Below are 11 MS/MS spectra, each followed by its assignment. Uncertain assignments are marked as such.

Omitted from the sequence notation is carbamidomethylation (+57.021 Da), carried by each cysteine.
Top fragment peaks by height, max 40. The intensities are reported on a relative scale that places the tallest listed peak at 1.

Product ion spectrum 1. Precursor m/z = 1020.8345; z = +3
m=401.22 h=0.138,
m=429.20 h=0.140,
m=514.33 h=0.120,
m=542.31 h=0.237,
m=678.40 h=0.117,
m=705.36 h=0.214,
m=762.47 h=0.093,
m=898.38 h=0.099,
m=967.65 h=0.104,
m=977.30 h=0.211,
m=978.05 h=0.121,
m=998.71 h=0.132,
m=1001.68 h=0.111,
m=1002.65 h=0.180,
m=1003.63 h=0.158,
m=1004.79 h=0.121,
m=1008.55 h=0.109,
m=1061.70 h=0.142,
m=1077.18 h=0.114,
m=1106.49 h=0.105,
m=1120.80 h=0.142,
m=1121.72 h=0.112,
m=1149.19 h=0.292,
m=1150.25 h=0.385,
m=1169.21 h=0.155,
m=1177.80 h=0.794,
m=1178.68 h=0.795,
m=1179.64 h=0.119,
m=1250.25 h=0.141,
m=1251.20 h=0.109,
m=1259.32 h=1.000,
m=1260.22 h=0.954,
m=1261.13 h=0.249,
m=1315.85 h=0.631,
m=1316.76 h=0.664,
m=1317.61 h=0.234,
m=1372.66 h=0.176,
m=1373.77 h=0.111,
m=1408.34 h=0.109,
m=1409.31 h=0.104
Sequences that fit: {"FPAIIYGGSEAPVAIELDHDQVM[+15.9949]NMQAK": "tentative", "FPAIIYGGSEAPVAIELDHDQVMNM[+15.9949]QAK": "doubtful"}
These differ only in where the modification sits.
Annotation, taking the likeliest candidate: 429.20 b4, 514.33 a5, 542.31 b5, 678.40 b14-H2O++, 705.36 b6, 762.47 b7, 1106.49 b11, 1150.25 y21++, 1178.68 y22++, 1316.76 y24++

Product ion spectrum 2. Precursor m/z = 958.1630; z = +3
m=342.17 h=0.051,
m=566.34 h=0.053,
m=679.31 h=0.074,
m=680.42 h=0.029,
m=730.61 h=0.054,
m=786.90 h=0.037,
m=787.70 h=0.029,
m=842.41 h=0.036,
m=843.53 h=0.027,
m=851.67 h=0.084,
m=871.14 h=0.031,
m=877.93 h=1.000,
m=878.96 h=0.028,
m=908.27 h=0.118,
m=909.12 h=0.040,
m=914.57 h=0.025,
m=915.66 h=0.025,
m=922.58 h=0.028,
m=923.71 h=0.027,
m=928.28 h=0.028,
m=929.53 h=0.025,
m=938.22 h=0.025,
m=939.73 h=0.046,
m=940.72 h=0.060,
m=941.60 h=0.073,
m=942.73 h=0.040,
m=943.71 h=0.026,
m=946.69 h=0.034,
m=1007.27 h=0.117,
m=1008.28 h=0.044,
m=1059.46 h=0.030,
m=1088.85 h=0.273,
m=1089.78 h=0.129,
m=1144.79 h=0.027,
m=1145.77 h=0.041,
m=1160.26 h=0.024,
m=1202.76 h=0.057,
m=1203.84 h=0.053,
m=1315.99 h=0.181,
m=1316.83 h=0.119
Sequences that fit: {"ELPEDIYVVIEIPANADPIKYEVDK": "fairly confident"}
Annotation: 566.34 b5-H2O, 679.31 b6-H2O, 680.42 b6-H2O M+1, 730.61 y13++, 786.90 y14++, 851.67 y15++, 877.93 y23+++, 908.27 y16++, 1007.27 y18++, 1088.85 y19++, 1202.76 y21++, 1315.99 y23++

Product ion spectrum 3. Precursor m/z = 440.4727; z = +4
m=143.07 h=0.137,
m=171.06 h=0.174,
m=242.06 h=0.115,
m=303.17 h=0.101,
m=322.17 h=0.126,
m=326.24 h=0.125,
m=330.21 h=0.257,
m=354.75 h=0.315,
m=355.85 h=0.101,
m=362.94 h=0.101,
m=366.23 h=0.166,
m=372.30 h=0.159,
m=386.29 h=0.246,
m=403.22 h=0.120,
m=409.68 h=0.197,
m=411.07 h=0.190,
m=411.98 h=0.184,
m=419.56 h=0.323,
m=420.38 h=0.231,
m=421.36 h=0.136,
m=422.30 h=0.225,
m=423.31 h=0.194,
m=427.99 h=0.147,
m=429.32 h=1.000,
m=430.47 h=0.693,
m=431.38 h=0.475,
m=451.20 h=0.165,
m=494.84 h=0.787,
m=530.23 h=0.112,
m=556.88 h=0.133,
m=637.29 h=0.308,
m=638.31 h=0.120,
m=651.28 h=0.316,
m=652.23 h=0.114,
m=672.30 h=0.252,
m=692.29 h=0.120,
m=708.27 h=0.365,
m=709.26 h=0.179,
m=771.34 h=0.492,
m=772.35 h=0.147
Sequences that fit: {"VASLEGDVLGSYQHGAR": "confident"}
Annotation: 143.07 a2, 171.06 b2, 303.17 y3, 366.23 y6++, 386.29 b8++, 409.68 y7++, 494.84 y9++, 651.28 b13-H2O++, 672.30 b7, 771.34 b8, 772.35 b8 M+1

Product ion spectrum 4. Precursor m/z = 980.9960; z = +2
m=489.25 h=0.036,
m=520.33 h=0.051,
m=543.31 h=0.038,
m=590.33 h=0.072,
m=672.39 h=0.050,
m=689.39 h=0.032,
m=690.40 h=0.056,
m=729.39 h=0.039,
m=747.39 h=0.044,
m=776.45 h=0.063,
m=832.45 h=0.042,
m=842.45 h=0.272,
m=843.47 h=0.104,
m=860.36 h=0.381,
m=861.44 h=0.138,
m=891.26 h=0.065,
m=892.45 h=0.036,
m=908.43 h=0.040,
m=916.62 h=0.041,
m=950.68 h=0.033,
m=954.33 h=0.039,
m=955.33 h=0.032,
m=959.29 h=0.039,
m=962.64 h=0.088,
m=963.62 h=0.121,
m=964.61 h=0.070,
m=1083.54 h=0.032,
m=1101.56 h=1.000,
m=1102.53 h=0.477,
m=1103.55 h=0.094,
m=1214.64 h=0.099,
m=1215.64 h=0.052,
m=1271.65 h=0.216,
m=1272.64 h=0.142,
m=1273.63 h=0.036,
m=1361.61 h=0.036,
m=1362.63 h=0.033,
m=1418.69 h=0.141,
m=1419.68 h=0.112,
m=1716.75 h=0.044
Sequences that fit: {"ATAAEVFGLPLDSVTGEQR": "confident"}
Annotation: 489.25 y4, 543.31 b6, 590.33 y5, 689.39 y6, 690.40 b7, 729.39 b8-H2O, 747.39 b8, 776.45 y7, 832.45 a9, 842.45 b9-H2O, 843.47 b9-H2O M+1, 860.36 b9, 861.44 b9 M+1, 1083.54 y10-H2O, 1101.56 y10, 1102.53 y10 M+1, 1214.64 y11, 1215.64 y11 M+1, 1271.65 y12, 1418.69 y13, 1419.68 y13 M+1

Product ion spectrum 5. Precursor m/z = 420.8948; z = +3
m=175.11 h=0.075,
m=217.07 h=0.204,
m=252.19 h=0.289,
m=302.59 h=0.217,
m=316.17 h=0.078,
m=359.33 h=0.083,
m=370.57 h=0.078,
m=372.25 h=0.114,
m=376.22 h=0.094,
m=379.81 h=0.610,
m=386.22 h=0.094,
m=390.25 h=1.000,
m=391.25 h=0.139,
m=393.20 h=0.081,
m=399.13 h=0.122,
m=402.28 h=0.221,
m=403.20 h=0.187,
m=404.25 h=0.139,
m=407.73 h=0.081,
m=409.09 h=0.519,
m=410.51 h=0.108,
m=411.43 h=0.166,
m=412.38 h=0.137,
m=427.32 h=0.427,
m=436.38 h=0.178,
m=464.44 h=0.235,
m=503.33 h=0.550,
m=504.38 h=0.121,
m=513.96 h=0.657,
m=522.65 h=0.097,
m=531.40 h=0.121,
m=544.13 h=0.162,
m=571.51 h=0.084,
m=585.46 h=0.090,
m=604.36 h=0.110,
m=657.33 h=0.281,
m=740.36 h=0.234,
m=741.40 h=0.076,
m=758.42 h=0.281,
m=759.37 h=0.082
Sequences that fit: {"TDVLDLTINTR": "confident"}
Annotation: 175.11 y1, 217.07 b2, 252.19 y4++, 302.59 y5++, 316.17 b3, 359.33 y6++, 370.57 b7-H2O++, 372.25 y3-H2O, 379.81 b7++, 390.25 y3, 391.25 y3 M+1, 427.32 b8-H2O++, 436.38 b8++, 464.44 y8-H2O++, 503.33 y4, 504.38 y4 M+1, 513.96 y9-H2O++, 544.13 b10++ or b5, 571.51 y10-H2O++, 604.36 y5, 657.33 b6, 740.36 b7-H2O, 741.40 b7-H2O M+1, 758.42 b7, 759.37 b7 M+1

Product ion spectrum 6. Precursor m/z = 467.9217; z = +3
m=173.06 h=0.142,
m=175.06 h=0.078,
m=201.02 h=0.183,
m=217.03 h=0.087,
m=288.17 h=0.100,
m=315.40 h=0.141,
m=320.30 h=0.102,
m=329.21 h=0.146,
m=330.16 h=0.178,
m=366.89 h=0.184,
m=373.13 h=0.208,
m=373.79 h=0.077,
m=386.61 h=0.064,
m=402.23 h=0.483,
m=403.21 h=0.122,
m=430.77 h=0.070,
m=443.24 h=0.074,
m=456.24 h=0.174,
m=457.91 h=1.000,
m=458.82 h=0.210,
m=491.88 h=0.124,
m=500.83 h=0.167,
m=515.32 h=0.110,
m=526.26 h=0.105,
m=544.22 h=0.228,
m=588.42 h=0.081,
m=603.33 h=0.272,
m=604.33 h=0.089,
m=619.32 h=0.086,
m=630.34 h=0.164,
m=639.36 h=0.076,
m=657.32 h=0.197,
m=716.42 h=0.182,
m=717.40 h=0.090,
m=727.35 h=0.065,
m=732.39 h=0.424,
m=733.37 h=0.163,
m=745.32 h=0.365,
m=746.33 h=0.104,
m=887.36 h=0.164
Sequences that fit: {"LLSETIDDLNIR": "confident"}
Annotation: 175.06 y1, 288.17 y2, 320.30 b6-H2O++, 329.21 b6++, 373.13 y6++, 386.61 b7++, 402.23 y3, 403.21 y3 M+1, 443.24 b4, 491.88 b9-H2O++, 500.83 b9++, 515.32 y4, 526.26 b5-H2O, 544.22 b5, 588.42 y10++, 630.34 y5, 639.36 b6-H2O, 657.32 b6, 727.35 y6-H2O, 745.32 y6, 746.33 y6 M+1, 887.36 b8

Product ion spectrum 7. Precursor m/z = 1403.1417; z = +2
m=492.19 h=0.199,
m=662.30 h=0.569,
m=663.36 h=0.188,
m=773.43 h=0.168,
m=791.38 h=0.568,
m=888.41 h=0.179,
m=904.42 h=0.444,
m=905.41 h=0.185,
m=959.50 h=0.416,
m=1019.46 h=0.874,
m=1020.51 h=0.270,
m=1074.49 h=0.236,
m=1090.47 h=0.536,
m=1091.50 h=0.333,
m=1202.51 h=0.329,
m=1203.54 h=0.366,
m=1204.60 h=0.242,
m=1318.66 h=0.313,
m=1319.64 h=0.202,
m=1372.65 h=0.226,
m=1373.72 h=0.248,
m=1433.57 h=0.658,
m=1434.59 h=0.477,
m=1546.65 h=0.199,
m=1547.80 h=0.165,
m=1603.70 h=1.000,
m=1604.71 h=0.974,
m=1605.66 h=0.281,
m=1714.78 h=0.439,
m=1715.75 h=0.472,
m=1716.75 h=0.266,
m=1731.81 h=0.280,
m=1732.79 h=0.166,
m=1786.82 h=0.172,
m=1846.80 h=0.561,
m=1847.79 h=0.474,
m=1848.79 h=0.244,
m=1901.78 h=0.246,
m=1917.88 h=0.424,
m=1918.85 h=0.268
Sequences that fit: {"GVCTLEDLADQGIDDLADIEGLTDEK": "confident"}
Annotation: 492.19 y4, 662.30 y6, 663.36 y6 M+1, 773.43 y7-H2O, 791.38 y7, 888.41 b8, 904.42 y8, 905.41 y8 M+1, 959.50 b9 or y18++, 1019.46 y9, 1020.51 y9 M+1, 1074.49 b10, 1090.47 y10, 1091.50 y10 M+1, 1202.51 b11, 1203.54 y11, 1204.60 y11 M+1, 1318.66 y12, 1319.64 y12 M+1, 1372.65 b13, 1433.57 y13, 1434.59 y13 M+1, 1546.65 y14, 1547.80 y14 M+1, 1603.70 y15, 1604.71 y15 M+1, 1714.78 y16-NH3, 1731.81 y16, 1732.79 y16 M+1, 1786.82 b17, 1846.80 y17, 1847.79 y17 M+1, 1901.78 b18, 1917.88 y18, 1918.85 y18 M+1

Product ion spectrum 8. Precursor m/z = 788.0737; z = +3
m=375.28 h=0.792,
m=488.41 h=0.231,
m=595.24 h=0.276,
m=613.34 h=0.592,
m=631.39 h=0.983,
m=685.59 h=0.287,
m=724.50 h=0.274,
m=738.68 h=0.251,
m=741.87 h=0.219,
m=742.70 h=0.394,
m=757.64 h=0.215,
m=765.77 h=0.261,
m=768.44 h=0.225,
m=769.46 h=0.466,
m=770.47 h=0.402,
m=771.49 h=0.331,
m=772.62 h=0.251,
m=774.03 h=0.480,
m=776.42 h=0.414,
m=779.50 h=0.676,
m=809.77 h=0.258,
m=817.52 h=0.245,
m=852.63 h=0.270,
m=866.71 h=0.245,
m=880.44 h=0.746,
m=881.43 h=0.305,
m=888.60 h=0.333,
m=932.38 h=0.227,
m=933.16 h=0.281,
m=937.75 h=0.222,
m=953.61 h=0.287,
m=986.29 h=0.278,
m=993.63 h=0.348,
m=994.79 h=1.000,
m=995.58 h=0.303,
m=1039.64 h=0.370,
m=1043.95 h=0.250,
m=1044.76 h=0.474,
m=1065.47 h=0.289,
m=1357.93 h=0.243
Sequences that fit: {"M[+15.9949]SPVTVPVLVCGLLTCMLVEK": "fairly confident"}
Annotation: 375.28 y3, 488.41 y4, 613.34 b6-H2O, 631.39 b6, 685.59 b13++, 741.87 b14++, 768.44 y13++, 779.50 y6, 866.71 y15++, 880.44 y7, 881.43 y7 M+1, 993.63 y8, 994.79 b18++, 1039.64 b10, 1043.95 b19++

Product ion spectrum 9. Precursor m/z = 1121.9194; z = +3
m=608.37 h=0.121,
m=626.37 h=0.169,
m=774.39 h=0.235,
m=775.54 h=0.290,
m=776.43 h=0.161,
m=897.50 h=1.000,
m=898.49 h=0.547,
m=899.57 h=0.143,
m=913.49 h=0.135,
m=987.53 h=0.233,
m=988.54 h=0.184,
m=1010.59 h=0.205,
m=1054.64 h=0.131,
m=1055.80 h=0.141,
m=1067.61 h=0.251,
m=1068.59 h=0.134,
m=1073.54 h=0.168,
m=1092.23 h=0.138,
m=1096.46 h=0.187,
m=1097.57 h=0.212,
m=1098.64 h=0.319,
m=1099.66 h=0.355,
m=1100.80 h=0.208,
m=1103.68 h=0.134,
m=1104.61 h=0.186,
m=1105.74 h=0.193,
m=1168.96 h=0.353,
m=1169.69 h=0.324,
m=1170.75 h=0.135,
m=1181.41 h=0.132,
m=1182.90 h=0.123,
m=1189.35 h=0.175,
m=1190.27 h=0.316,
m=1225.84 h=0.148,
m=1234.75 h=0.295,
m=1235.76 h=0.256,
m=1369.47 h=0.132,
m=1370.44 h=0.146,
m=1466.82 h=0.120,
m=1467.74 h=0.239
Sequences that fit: not identified

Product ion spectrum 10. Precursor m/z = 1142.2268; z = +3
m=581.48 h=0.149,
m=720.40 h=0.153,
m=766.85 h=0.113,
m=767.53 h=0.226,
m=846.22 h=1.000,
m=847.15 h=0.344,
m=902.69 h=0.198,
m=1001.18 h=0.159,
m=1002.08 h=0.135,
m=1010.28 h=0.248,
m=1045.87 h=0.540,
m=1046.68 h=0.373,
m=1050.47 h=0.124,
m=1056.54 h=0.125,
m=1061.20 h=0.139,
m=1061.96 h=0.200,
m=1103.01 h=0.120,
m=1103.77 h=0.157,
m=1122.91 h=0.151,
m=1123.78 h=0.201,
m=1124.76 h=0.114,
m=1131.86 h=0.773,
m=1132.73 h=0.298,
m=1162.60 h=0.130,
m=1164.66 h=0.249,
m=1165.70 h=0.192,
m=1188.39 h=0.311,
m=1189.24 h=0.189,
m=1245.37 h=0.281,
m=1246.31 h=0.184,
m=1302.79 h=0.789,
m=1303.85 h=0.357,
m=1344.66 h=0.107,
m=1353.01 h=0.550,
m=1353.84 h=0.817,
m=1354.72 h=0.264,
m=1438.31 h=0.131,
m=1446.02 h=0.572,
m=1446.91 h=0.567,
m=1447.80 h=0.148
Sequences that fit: no confident match

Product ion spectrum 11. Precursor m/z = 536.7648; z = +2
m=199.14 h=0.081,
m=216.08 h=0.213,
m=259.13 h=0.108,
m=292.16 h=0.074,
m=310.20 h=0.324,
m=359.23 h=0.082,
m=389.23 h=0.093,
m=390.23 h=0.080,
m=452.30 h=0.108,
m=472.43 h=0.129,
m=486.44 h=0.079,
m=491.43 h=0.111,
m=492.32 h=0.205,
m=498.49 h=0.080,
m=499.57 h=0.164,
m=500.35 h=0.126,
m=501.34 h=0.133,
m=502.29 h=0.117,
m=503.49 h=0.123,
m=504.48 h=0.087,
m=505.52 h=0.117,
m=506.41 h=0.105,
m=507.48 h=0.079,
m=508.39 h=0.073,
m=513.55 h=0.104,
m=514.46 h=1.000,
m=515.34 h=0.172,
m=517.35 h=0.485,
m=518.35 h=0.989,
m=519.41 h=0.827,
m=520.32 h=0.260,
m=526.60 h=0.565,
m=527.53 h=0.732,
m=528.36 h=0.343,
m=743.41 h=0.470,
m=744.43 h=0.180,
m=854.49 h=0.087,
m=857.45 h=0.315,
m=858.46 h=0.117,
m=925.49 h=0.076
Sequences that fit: {"TNNPEQLEK": "fairly confident"}
Annotation: 199.14 b2-NH3, 216.08 b2, 259.13 y2-NH3 or y4++, 389.23 y3, 486.44 y8++, 517.35 y4, 527.53 precursor-H2O++, 743.41 y6, 744.43 y6 M+1, 857.45 y7, 858.46 y7 M+1

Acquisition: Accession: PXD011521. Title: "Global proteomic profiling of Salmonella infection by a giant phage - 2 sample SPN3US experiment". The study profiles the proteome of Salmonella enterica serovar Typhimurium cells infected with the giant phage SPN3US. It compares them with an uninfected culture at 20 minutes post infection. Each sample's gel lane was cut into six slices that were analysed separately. Protein digestion was performed with trypsin. Instrument used: LTQ Orbitrap Velos. Fragments were measured at unit resolution, so match them within 0.5 m/z.